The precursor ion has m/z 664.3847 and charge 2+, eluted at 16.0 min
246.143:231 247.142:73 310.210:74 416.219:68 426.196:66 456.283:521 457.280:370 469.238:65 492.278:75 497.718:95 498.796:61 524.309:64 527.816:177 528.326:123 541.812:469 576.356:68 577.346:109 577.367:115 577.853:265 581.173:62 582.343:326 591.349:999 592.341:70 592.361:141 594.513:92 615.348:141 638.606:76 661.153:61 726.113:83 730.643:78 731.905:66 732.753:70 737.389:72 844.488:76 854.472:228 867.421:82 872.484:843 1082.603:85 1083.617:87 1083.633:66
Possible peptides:
1. KTADAKASVPLVQ - fairly high
Modifications: none; Chemical formula: C58H102N16O19; Intensity explained: 59%; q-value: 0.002; Source protein: Pyridoxal phosphate homeostasis protein (Plpbp, Q9Z2Y8); Taxon: Mus musculus
Ion assignments:
591.349 b12^2
872.484 b9
456.283 y4
541.812 b11^2
582.343 b12-18^2
246.143 y2
854.472 b9-18
615.348 b6
1082.603 b11
844.488 a9
416.219 b4
469.238 b5-18

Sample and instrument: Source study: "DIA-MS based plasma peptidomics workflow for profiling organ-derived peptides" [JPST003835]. Source organism: Mus musculus. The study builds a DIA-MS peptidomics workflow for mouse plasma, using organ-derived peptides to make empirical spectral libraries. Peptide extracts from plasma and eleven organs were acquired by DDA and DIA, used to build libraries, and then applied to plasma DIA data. Sample conditions: material: kidney; extract: endogenous peptide extract. No enzymatic digestion preceded the measurement of these peptides. Acquisition was done on timsTOF HT.